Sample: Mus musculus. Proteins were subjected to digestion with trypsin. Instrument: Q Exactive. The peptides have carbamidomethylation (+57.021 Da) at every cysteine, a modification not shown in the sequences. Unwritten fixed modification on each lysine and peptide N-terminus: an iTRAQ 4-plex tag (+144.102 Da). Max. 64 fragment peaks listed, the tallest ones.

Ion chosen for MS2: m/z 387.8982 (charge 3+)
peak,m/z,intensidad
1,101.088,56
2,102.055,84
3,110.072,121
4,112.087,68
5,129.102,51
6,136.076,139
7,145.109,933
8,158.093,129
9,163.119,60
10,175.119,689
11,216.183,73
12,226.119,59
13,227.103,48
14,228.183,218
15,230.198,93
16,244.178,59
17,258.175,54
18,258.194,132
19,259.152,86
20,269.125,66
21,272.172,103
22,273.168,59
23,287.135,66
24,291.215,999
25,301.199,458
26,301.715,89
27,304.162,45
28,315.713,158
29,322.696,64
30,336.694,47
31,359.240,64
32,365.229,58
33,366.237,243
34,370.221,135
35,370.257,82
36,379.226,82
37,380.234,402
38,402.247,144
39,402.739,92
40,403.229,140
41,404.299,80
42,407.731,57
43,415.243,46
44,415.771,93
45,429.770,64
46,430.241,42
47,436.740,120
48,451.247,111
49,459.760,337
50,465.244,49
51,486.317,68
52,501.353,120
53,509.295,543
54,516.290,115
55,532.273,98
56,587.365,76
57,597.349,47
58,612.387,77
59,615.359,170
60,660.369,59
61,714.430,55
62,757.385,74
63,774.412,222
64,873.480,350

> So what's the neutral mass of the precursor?
Neutral mass = 3 × (m/z − 1.00728) = 1160.673 Da.

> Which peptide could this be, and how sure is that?
VNKEVER
Reliability: very high

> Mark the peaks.
175.119 (y1 +R) | 304.162 (y2 +E) | 403.229 (y3 +V) | 532.273 (y4 +E) | 402.739 (y5 2+ +K) | 459.760 (y6 2+ +N) | 244.178 (b1 +V) | 315.713 (b3 2+ +NK) | 380.234 (b4 2+ +E) | 429.770 (b5 2+ +V) | 158.093 (y1-NH3) | 287.135 (y2-NH3) | 451.247 (y6-NH3 2+) | 216.183 (a1) | 516.290 (internal NKE) | 615.359 (internal NKEV) | 102.055 (imm(E)) | 112.087 (imm(R-NH3)) | 145.109 (cleaved tag)

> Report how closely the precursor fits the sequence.
The calculated m/z is 387.8992, so the error is -2.5 ppm.

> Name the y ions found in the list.
y1, y2, y3, y4, y5 and y6.

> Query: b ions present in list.
b1, b3, b4 and b5.